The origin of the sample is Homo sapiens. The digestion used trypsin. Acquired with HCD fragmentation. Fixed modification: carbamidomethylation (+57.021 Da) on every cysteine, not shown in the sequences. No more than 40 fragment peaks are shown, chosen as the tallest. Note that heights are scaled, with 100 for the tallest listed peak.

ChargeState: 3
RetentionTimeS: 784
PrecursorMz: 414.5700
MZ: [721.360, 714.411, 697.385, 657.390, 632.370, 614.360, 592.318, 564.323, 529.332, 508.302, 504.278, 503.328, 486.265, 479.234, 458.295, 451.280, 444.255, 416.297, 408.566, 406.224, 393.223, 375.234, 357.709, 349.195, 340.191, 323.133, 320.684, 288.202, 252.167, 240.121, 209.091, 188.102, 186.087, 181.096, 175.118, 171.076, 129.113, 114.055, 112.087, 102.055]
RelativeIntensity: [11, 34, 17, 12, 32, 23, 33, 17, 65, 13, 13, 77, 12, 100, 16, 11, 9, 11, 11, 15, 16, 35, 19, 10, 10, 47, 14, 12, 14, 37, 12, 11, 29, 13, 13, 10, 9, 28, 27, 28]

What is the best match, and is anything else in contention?
EPNRLESLRK
Match probability: 0.99
Other candidates: none found

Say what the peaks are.
a1 102.055
imm R-NH3 112.087
imm R 129.113
b2-H2O 209.091
b4-H2O^2 240.121
y4^2 252.167
b3-H2O 323.133
precursor-H2O^3 408.566
y3 416.297
y7^2 451.280
b4-H2O 479.234
internal RLES 486.265
y4 503.328
y8^2 508.302
b5-H2O 592.318
y5-H2O 614.360
y5 632.370
b6-H2O 721.360

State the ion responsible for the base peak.
The annotation at m/z 479.234 is b4-H2O, which stands for the first 4 residues (EPNR), charge 1+ after loss of water.